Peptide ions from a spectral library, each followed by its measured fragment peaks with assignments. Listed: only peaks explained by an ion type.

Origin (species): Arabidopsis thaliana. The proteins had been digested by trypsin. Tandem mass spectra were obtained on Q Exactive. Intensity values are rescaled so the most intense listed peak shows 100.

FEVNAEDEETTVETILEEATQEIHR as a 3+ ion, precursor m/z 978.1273
175.117 12 y1+
186.087 9 int. NA
214.117 10 int. VN
249.121 45 a2+
277.116 100 b2+
285.154 6 int. VNA
312.177 14 y2+
376.184 21 b3+
414.196 8 int. EVNA
425.259 13 y3+
490.225 7 b4+
554.301 12 y4+
561.261 13 b5+
682.357 10 y5+
783.407 28 y6+
784.897 7 y13++
854.441 30 y7+
884.951 8 y15++
935.473 29 y16++
983.481 38 y8+
999.999 25 y17++
1064.515 25 y18++
1112.518 59 y9+
1122.029 62 y19++
1177.547 20 y20-H2O++
1186.548 68 y20++
1222.063 59 y21++
1225.607 90 y10+
1270.581 19 y22-NH3++
1279.086 78 y22++
1328.621 44 y23++
1338.687 27 y11+
1439.730 43 y12+
1568.780 64 y13+
How sure: almost certain

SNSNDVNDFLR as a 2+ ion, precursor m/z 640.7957
174.086 10 a2+
175.118 28 y1+
185.055 19 b2-NH3+
202.082 40 b2+
271.103 8 b3-H2O+
272.086 12 b3-NH3+
288.201 13 y2+
289.113 10 b3+
317.108 10 int. SND
435.266 30 y3+
501.156 13 b5-NH3+
550.299 30 y4+
646.322 9 y5-H2O+
647.311 10 y5-NH3+
664.338 100 y5+
763.405 54 y6+
878.433 50 y7+
975.452 8 y8-NH3+
992.472 62 y8+
1079.504 97 y9+
How sure: almost certain